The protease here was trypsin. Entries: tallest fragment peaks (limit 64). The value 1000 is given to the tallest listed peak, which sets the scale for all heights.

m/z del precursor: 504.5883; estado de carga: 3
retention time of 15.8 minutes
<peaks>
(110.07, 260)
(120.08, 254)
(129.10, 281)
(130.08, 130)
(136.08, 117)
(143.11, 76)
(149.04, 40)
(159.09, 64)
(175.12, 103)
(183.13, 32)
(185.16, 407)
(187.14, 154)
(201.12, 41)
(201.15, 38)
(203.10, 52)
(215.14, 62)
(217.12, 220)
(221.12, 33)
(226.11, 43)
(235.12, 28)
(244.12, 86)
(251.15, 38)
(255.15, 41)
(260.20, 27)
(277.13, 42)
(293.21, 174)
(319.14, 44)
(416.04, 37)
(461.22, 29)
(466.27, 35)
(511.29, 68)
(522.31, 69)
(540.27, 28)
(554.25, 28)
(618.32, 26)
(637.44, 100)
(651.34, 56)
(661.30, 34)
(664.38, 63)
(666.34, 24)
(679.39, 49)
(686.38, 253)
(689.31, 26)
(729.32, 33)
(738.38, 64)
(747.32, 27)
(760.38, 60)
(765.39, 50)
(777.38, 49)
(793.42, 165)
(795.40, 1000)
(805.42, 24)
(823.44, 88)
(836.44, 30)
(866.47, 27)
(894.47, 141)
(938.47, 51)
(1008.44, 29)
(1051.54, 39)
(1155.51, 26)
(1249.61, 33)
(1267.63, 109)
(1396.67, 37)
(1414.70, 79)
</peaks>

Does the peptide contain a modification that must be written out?
Negative.

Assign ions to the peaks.
| m/z | ion |
|---|---|
| 110.07 | imm. H |
| 120.08 | imm. F |
| 260.20 | y2 |
| 461.22 | y8-NH3^2+ |
| 686.38 | y6 |
| 689.31 | b6 |
| 805.42 | y7-H2O |
| 823.44 | y7 |
| 938.47 | y8 |
| 1051.54 | y9 |
| 1249.61 | y11-H2O |
| 1267.63 | y11 |
| 1396.67 | y12-H2O |
| 1414.70 | y12 |

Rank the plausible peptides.
PFTDLDHPQNSIK - almost certain, 99%

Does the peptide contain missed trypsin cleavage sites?
No, none.